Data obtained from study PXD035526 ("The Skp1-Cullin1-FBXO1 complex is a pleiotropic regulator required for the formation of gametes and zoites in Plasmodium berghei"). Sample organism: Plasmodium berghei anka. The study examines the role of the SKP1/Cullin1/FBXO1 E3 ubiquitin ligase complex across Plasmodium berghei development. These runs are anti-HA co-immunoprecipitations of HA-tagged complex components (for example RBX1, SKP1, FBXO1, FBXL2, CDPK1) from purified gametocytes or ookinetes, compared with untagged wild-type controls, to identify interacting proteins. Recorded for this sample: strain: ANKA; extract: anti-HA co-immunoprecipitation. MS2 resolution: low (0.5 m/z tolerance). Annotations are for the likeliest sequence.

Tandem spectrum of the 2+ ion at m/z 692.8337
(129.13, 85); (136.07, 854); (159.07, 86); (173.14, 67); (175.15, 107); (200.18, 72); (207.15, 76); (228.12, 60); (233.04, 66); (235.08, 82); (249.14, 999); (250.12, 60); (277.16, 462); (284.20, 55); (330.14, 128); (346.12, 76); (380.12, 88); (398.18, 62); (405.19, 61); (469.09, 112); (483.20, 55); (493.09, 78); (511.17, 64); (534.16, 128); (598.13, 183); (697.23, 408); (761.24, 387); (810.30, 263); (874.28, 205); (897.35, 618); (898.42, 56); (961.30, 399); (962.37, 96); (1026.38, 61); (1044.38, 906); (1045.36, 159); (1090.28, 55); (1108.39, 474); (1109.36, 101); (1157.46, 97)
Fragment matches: 175.15 -> y(1) +R; 469.09 -> y(3) +FM(ox); 598.13 -> y(4) +E; 761.24 -> y(5) +Y; 874.28 -> y(6) +L; 961.30 -> y(7) +S; 1108.39 -> y(8) +F; 277.16 -> b(2) +YL; 511.17 -> b(4) +FS; 1090.28 -> y(8)-H2O; 493.09 -> b(4)-H2O; 249.14 -> a(2); 483.20 -> a(4); 962.37 -> y(7) iso1; 1109.36 -> y(8) iso1
Best hit: YLFSLYEFM(ox)R
Est. probability: 0.99
PTMs: oxidation on M9; Chemical formula: C67H93N13O17S; Calculated monoisotopic mass: 1383.6533 Da; Mass error: -0.3 ppm; Matched intensity: 45%; Backbone bonds with an ion: 7 of 9; Precursor neutral mass: 1383.653 Da; Order not fixed by the main ion series: Y1-L2, F8-M9